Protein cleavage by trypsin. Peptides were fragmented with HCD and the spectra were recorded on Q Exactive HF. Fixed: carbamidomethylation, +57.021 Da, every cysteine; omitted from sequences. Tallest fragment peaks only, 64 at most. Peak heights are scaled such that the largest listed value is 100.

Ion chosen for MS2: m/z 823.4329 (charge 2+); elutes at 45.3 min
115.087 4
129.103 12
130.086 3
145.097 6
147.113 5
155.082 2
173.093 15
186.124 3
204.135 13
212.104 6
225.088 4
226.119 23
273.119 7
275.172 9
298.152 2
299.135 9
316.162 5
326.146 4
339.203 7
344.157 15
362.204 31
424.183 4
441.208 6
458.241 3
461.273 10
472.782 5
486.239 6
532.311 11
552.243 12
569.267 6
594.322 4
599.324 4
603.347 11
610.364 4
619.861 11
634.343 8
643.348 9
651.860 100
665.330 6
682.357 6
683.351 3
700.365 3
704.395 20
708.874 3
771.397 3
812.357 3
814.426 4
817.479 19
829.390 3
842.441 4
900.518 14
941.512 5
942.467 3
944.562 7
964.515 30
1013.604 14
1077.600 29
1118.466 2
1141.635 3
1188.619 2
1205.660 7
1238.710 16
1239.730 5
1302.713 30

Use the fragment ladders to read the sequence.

The precursor ion (m/z 823.4329, charge 2+) has a neutral mass of 1644.851 Da.

y series, C-terminal residue first, counted from water plus a proton (19.018):
y1 147.113: +128.095 = K
y2 204.135: +57.022 = G
y3 275.172: +71.037 = A
y4 362.204: +87.032 = S
y5 461.273: +99.069 = V
y6 532.311: +71.038 = A
y7 603.347: +71.036 = A
y8 704.395: +101.048 = T
y9 817.479: +113.084 = L/I
y10 964.515: +147.036 = M(+15.99)
y11 1077.600: +113.085 = L/I
y12 1205.660: +128.060 = Q
y13 1302.713: +97.053 = P
Subtract the last y ion from the whole peptide (MH+): 343.15 = residues not identified by this step

Take a proton (1.007) as the start and read the b series from the N-terminus:
b2 173.093: +172.086 = a gap that may be A + T (this step gives no order)
b4 344.157: +171.064 = a gap that may be G + N (this step gives no order)
b5 441.208: +97.051 = P
b6 569.267: +128.059 = Q
b7 682.357: +113.090 = L/I
b8 829.390: +147.033 = M(+15.99)
b9 942.467: +113.077 = L/I

Reading, N- to C-terminus: (172.086 Da)(171.064 Da)PQLM[+15.9949]LTAAVSAGK (unresolved stretches are given as masses). I and L are not distinguished.

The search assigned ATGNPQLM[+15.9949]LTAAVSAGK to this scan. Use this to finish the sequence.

The gap of 172.086 is AT, calculated 172.085.
The gap of 171.064 is GN, calculated 171.064.
The peptide's calculated mass is 1644.851 Da.

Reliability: very high
What each peak is: 147.113 (y1+); 204.135 (y2+); 275.172 (y3+); 362.204 (y4+); 461.273 (y5+); 532.311 (y6+); 603.347 (y7+); 704.395 (y8+); 817.479 (y9+); 964.515 (y10+); 1077.600 (y11+); 1205.660 (y12+); 1302.713 (y13+); 651.860 (y13++); 708.874 (y14++); 173.093 (b2+); 344.157 (b4+); 441.208 (b5+); 569.267 (b6+); 682.357 (b7+); 829.390 (b8+); 942.467 (b9+); 129.103 (y1-H2O+); 130.086 (y1-NH3+); 186.124 (y2-H2O+); 900.518 (y10-CH4SO+); 1013.604 (y11-CH4SO+); 594.322 (y12-H2O++); 1238.710 (y13-CH4SO+); 619.861 (y13-CH4SO++); 643.348 (y13-NH3++); 700.365 (y14-NH3++); 155.082 (b2-H2O+); 212.104 (b3-H2O+); 326.146 (b4-H2O+); 424.183 (b5-NH3+); 552.243 (b6-NH3+); 665.330 (b7-NH3+); 812.357 (b8-NH3+); 145.097 (a2+); 316.162 (a4+); 814.426 (p-H2O++); 226.119 (PQ internal); 273.119 (TGN internal); 339.203 (PQL internal); 486.239 (PQLM[+15.9949] internal); 599.324 (PQLM[+15.9949]L internal)